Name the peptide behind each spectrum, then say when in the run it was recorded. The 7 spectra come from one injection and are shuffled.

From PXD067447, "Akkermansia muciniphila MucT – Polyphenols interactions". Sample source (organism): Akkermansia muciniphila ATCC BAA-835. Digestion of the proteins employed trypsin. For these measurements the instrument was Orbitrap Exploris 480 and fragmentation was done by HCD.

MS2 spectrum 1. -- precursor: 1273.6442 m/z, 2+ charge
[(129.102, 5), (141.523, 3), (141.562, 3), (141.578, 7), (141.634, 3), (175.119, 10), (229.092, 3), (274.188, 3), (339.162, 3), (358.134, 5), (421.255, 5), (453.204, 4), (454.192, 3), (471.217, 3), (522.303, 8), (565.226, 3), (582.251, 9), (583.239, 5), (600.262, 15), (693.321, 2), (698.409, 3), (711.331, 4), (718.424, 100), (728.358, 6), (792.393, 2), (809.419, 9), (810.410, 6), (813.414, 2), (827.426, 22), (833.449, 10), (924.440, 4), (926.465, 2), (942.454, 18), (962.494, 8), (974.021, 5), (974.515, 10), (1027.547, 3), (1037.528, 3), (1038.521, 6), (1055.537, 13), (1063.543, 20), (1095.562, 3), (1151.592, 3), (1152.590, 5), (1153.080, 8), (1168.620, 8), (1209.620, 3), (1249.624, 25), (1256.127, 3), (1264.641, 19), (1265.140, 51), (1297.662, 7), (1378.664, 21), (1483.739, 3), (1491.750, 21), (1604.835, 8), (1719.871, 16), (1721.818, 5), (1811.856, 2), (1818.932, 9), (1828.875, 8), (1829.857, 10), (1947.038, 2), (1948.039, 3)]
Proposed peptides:
- ELNNEKVDILEWTEDPVTFVR (prob. 99%)
Annotated peaks: 718.424 [y6] | 1265.140 [p-17^2] | 1249.624 [y10] | 827.426 [b7] | 1491.750 [y12] | 1378.664 [y11] | 1063.543 [y9] | 1264.641 [p-18^2] | 942.454 [b8] | 1719.871 [y14] | 600.262 [b5] | 1055.537 [b9] | 833.449 [y7] | 175.119 [y1] | 974.515 [y16^2 isotope] | 1818.932 [y15] | 582.251 [b5-18] | 809.419 [b7-18] | 1604.835 [y13] | 522.303 [y4] | 1168.620 [b10] | 962.494 [y8] | 1828.875 [b15] | 1297.662 [b11] | 728.358 [b6] | 583.239 [b5-17] | 421.255 [y3] | 1152.590 [y19^2] | 358.134 [int(NNE)] | 974.021 [y16^2] | 711.331 [b6-17] | 924.440 [b8-18] | 453.204 [b4-18] | 1483.739 [b12] | 229.092 [int(NN)] | 471.217 [b4] | 1948.039 [y16 isotope] | 1095.562 [y18^2] | 339.162 [b3-18] | 454.192 [b4-17] | 274.188 [y2] | 1151.592 [b10-17] | 1037.528 [b9-18] | 1027.547 [a9] | 1947.038 [y16]
Retention time: 43.3 min

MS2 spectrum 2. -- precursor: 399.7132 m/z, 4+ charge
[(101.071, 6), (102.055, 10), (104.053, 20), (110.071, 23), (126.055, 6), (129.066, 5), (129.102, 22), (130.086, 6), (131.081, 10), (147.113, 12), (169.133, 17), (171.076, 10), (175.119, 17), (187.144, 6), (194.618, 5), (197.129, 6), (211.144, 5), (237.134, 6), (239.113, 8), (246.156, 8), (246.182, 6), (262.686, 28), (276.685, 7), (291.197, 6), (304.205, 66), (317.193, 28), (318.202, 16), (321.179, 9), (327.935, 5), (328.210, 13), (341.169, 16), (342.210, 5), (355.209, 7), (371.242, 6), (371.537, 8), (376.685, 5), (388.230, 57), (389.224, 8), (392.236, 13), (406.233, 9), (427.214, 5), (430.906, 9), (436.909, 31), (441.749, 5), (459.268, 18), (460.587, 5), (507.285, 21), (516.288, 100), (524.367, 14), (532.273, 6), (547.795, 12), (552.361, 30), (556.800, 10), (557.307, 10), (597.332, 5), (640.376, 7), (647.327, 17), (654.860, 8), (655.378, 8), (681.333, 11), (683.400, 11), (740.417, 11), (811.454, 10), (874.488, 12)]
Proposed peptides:
- ESAPVHTPHGTVHVK (prob. 99%)
Annotated peaks: 436.909 [y12^3] | 110.071 [imm(H)] | 129.102 [y1-18] | 874.488 [y8] | 147.113 [y1] | 547.795 [y10-18^2] | 557.307 [y10^2 isotope] | 556.800 [y10^2] | 102.055 [a1] | 389.224 [y7^2] | 371.537 [y10^3] | 654.860 [y12^2] | 640.376 [y6] | 246.182 [y2] | 130.086 [y1-17] | 597.332 [y11-18^2] | 460.587 [y13^3] | 327.935 [y12^4]
Retention time: 8.7 min

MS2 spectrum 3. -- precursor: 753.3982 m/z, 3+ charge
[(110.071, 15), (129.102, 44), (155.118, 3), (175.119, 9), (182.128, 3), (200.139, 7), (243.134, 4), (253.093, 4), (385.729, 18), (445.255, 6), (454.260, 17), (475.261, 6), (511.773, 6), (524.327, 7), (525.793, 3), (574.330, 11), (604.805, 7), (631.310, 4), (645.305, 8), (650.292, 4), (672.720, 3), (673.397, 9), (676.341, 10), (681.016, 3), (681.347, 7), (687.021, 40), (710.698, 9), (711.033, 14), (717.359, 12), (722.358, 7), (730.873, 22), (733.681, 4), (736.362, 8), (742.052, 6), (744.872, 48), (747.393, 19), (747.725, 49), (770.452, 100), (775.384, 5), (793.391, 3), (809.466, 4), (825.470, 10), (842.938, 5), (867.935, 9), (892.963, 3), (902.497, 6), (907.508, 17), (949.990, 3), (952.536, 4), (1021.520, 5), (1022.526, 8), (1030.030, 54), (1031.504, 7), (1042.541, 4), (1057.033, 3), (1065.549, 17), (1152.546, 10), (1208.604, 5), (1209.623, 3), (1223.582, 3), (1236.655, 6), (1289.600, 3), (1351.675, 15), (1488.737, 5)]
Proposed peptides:
- KAPARPGFPQGEDHPVVNVSR (prob. 99%)
Annotated peaks: 770.452 [y7] | 1030.030 [y19^2] | 747.725 [p-17^3] | 744.872 [b14^2] | 687.021 [y19^3] | 747.393 [p-18^3] | 385.729 [y7^2] | 1065.549 [y20^2] | 907.508 [y8] | 454.260 [y8^2] | 1351.675 [b13] | 110.071 [imm(H)] | 711.033 [y20^3 isotope] | 717.359 [y13^2] | 574.330 [y5] | 676.341 [b13^2] | 825.470 [b8] | 673.397 [y6] | 867.935 [y16^2] | 175.119 [y1] | 710.698 [y20^3] | 736.362 [b14-17^2] | 1022.526 [y9] | 200.139 [b2] | 524.327 [b5] | 604.805 [y11^2] | 445.255 [y8-18^2] | 475.261 [y4] | 511.773 [y9^2] | 1236.655 [b12] | 1208.604 [y11] | 1021.520 [y19-17^2] | 842.938 [b16^2] | 1488.737 [b14] | 1042.541 [b20^2] | 253.093 [int(DH)] | 793.391 [b15^2] | 182.128 [b2-18] | 525.793 [b10^2] | 1057.033 [y20-17^2]
Retention time: 16.0 min

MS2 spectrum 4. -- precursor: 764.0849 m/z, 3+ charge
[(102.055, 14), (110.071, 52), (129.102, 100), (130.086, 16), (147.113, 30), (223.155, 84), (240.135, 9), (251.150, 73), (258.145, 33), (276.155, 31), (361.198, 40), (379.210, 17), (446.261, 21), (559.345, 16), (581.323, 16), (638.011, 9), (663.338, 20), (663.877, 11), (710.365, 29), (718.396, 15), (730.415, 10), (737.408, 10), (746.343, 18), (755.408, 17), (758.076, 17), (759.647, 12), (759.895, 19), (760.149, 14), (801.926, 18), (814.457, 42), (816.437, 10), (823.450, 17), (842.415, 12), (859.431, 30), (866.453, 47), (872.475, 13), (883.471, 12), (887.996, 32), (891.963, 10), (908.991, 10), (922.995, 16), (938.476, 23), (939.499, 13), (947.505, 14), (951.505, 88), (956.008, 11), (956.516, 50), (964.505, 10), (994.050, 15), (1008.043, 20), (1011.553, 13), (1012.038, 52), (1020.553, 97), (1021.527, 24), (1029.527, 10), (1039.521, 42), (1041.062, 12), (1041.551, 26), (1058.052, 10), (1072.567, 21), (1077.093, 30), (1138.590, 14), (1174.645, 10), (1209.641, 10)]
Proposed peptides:
- HIQHFPVRTPIFEELGIEK (prob. 99%)
Annotated peaks: 129.102 [y1-18] | 1020.553 [y17^2] | 951.505 [b16^2] | 223.155 [a2] | 251.150 [b2] | 110.071 [imm(H)] | 1012.038 [y17-17^2] | 956.516 [y16^2] | 866.453 [b14^2] | 814.457 [y14^2] | 361.198 [b3-18] | 258.145 [y2-18] | 887.996 [y15^2] | 276.155 [y2] | 147.113 [y1] | 1077.093 [y18^2] | 1072.567 [b18^2] | 446.261 [y4] | 663.338 [b5] | 1008.043 [b17^2] | 801.926 [b13^2] | 758.076 [p-18^3] | 379.210 [b3] | 922.995 [b15^2] | 130.086 [y1-17] | 559.345 [y5] | 718.396 [y18^3] | 947.505 [y16-18^2] | 102.055 [imm(E)] | 1011.553 [y17-18^2] | 663.877 [b11^2] | 1174.645 [y10] | 964.505 [y8] | 737.408 [b12^2]
Retention time: 32.4 min

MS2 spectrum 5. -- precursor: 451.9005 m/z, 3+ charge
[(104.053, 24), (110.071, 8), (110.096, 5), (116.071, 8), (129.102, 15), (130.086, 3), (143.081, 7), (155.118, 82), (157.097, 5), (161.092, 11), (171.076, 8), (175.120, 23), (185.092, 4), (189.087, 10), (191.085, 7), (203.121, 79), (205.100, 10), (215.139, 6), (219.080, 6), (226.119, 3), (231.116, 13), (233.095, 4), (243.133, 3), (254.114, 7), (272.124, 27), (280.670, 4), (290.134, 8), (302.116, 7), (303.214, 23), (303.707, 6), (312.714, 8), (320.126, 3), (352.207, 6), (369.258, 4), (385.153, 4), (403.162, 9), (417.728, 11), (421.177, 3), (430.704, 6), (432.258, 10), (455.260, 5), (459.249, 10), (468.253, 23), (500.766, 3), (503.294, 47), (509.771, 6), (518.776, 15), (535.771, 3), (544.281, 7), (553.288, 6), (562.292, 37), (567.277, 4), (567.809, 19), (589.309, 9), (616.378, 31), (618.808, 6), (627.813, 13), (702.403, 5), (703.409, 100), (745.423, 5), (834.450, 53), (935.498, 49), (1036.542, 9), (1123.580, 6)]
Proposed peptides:
- VMSTTMSIAEKR (prob. 99%)
Annotated peaks: 703.409 [y6] | 203.121 [a2] | 834.450 [y7] | 935.498 [y8] | 503.294 [y4] | 562.292 [y10^2] | 616.378 [y5] | 272.124 [int(STT-18)] | 104.053 [imm(M)] | 303.214 [y2] | 468.253 [y8^2] | 175.120 [y1] | 518.776 [y9^2] | 231.116 [b2] | 627.813 [y11^2] | 161.092 [int(ST-28)] | 417.728 [y7^2] | 432.258 [y3] | 189.087 [int(ST)] | 205.100 [int(TM-28)] | 459.249 [y8-18^2] | 1036.542 [y9] | 171.076 [int(ST-18)] | 290.134 [int(STT)] | 191.085 [int(MS-28)] | 302.116 [int(MST-18)] | 352.207 [y6^2] | 509.771 [y9-18^2] | 1123.580 [y10] | 219.080 [int(MS)] | 618.808 [y11-18^2] | 553.288 [y10-18^2] | 233.095 [int(TM)] | 320.126 [int(MST)] | 421.177 [int(MSTT)]
Retention time: 16.1 min

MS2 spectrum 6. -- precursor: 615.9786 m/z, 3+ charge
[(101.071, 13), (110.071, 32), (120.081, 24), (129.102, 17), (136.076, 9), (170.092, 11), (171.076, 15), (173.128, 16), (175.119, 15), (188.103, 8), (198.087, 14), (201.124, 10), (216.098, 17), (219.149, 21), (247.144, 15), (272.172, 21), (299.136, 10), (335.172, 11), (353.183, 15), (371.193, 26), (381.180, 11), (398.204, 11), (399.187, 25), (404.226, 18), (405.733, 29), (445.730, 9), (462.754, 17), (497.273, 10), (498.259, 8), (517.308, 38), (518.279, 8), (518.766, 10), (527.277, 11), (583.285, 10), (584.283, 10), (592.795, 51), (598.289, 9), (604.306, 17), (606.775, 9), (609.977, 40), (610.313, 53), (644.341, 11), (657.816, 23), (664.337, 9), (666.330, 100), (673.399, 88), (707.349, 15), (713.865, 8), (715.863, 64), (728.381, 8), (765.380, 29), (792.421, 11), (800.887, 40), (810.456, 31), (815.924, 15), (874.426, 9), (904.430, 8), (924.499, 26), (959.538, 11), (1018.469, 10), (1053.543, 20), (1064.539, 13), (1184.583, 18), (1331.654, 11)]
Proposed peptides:
- QSTVVFMENHGVITGAR (prob. 99%)
Annotated peaks: 666.330 [y12^2] | 673.399 [y7] | 715.863 [y13^2] | 610.313 [p-18^3 isotope] | 592.795 [y11^2] | 800.887 [b15^2] | 609.977 [p-18^3] | 517.308 [y5] | 110.071 [imm(H)] | 810.456 [y8] | 405.733 [y8^2] | 924.499 [y9] | 399.187 [b4-17] | 120.081 [imm(F)] | 657.816 [y12-17^2] | 219.149 [int(VF-28)] | 1053.543 [y10] | 1184.583 [y11] | 404.226 [y4] | 216.098 [b2] | 462.754 [y9^2] | 173.128 [int(TV-28)] | 707.349 [y13-17^2] | 175.119 [y1] | 815.924 [y15^2] | 247.144 [int(VF)] | 198.087 [b2-18] | 101.071 [a1] | 644.341 [b6-18] | 527.277 [y10^2] | 1331.654 [y12] | 398.204 [b4-18] | 1018.469 [b9-18] | 299.136 [b3-18] | 518.766 [y10-17^2] | 201.124 [int(TV)] | 497.273 [b5-18] | 584.283 [y11-17^2] | 606.775 [b11-18^2] | 498.259 [b5-17] | 904.430 [b8-18] | 188.103 [a2]
Retention time: 26.4 min

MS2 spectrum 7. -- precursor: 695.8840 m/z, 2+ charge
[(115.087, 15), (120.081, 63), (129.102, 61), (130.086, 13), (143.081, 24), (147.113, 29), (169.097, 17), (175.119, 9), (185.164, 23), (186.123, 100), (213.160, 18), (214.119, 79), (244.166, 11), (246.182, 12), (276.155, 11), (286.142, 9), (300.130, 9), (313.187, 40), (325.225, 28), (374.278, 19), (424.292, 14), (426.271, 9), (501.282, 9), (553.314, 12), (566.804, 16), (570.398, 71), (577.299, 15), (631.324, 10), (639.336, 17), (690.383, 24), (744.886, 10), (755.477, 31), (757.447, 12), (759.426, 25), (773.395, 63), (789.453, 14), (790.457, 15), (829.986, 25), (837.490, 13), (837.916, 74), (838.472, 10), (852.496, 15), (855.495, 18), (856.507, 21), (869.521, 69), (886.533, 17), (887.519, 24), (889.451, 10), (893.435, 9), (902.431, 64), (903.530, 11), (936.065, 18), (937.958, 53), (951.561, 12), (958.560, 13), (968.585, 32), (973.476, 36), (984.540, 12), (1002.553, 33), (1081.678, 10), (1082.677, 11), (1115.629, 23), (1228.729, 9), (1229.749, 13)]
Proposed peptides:
- LGDFAKGAELLEK (prob. 99%)
Annotated peaks: 869.521 [y8-18] | 120.081 [imm(F)] | 129.102 [y1-18] | 147.113 [y1] | 759.426 [y7] | 887.519 [y8] | 1115.629 [b11] | 639.336 [y12^2] | 130.086 [y1-17] | 958.560 [y9] | 553.314 [y10^2] | 276.155 [y2] | 889.451 [b9] | 286.142 [b3]
Likely also present: NVVIKDSVFLVNGQPVKVK (3+, m/z 695.08): 214.119 [b2] | 246.182 [y2] | 313.187 [b3] | 374.278 [y3] | 426.271 [b4] | 570.398 [y5] | 755.477 [y7] | 855.495 [b8] | 968.585 [y9] | 1081.678 [y10]
Retention time: 27.7 min